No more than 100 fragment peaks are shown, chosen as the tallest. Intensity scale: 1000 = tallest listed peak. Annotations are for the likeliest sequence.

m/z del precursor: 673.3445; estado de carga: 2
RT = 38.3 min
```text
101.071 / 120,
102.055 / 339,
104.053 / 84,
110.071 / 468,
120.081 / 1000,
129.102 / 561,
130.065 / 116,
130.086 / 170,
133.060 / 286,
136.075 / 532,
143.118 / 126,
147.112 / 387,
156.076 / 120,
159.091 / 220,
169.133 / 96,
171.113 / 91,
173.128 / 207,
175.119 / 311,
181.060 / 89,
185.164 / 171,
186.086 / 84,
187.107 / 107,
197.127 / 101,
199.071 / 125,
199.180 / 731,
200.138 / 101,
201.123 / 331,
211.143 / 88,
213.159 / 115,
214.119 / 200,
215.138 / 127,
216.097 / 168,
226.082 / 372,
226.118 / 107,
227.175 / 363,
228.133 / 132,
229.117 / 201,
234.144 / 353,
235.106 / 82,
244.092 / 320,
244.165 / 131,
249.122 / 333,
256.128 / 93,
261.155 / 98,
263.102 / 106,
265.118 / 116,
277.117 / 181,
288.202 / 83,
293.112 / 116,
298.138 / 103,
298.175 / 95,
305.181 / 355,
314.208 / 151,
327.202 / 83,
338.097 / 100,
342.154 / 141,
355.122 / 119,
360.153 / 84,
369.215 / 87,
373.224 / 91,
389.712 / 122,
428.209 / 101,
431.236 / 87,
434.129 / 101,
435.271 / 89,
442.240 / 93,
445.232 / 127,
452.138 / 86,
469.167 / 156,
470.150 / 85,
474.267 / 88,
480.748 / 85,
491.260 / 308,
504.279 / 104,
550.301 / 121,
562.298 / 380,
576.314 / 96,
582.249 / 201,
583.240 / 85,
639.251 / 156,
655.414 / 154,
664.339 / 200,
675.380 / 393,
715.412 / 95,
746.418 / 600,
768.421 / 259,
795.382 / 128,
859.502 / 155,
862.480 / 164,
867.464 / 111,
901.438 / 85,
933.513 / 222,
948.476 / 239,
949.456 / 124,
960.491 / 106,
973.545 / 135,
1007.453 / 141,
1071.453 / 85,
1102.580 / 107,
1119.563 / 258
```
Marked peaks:
147.112,y1
234.144,y2
305.181,y3
491.260,y4
562.298,y5
675.380,y6
746.418,y7
859.502,y8
973.545,y9
1102.580,y10
244.092,b2
129.102,y1-H2O
130.086,y1-NH3
226.082,b2-H2O
355.122,b3-H2O
469.167,b4-H2O
470.150,b4-NH3
582.249,b5-H2O
583.240,b5-NH3
102.055,a1
216.097,a2
664.339,parent-H2O^2
159.091,Imm-W
Match: ENENLALAWASK
Reliability: 99%
Formula: C59H92N16O20
Precursor error: +5.2 ppm
Bond coverage: 10 of 11
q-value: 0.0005

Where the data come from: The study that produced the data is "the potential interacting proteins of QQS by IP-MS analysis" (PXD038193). Taxonomy: Arabidopsis thaliana. Conditions of this sample: material: anthers; time: flower stage 12-15; genotype: QQS overexpression (35S:QQS-Flag); extract: anti-FLAG immunoprecipitation. Proteolysis was carried out with trypsin. The mass spectrometer used was LTQ, with HCD as the fragmentation method.